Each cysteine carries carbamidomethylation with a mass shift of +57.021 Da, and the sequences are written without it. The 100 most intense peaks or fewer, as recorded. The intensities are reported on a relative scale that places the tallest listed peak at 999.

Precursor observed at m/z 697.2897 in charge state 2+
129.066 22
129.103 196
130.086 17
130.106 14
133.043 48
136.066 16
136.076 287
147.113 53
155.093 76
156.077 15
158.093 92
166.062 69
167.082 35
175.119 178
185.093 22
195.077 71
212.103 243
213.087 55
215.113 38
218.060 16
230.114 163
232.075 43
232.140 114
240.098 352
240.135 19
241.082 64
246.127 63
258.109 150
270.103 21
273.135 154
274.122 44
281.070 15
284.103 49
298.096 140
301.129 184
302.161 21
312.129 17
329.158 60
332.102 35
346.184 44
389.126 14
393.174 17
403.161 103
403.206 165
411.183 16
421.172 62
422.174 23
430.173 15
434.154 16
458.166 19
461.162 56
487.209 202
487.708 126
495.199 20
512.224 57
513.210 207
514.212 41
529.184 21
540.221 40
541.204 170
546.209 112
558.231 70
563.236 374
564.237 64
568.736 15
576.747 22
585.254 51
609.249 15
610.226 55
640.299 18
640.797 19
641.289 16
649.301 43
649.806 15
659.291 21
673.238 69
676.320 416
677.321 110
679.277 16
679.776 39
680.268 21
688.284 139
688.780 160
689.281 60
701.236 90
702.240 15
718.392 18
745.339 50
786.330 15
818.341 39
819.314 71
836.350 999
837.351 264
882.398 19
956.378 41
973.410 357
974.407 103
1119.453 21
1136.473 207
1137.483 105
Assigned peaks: 836.350 y7, 676.320 y6, 563.236 y5, 973.410 y8, 240.098 b2-H2O, 136.076 Imm-Y, 837.351 y7 iso1, 1136.473 y9, 487.209 y8 2+, 301.129 internal YH, 175.119 y1, 541.204 b4-NH3, 403.206 y4, 230.114 a2, 688.780 p-NH3 2+, 273.135 internal YH-CO, 258.109 b2, 298.096 internal HC, 688.284 p-H2O 2+, 487.708 y8 2+ iso1, 232.140 y2, 546.209 y5-NH3, 677.321 y6 iso1, 1137.483 y9 iso1, 403.161 b3-H2O, 974.407 y8 iso1, 158.093 y1-NH3, 701.236 b5-NH3, 558.231 b4, 241.082 b2-NH3, 564.237 y5 iso1, 246.127 internal CI-CO, 421.172 b3, 689.281 p-NH3 2+ iso1, 329.158 y3-NH3, 461.162 internal YHC, 133.043 Imm-C(cam), 274.122 internal CI, 346.184 y3, 956.378 y8-NH3, 540.221 b4-H2O, 215.113 y2-NH3, 332.102 internal CGN, 422.174 b3 iso1, 659.291 y6-NH3, 270.103 internal HC-CO, 1119.453 y9-NH3, 393.174 a3, 411.183 internal HCI, 218.060 internal CG, 434.154 internal CIC, 568.736 y9 2+, 702.240 b5-NH3 iso1, 430.173 internal EYH, 389.126 internal CGNG
Leading candidate: QEYHCICGNGR
Assignment confidence: 0.99
Mods: only the fixed ones
Formula: C55H84N20O19S2
Calculated mass: 1392.5663 Da
Backbone bonds with an ion: 9 of 10
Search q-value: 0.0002
Residues the ladder does not order: Q1-E2

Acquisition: The proteins had been digested by trypsin. Which instrument? Q Exactive.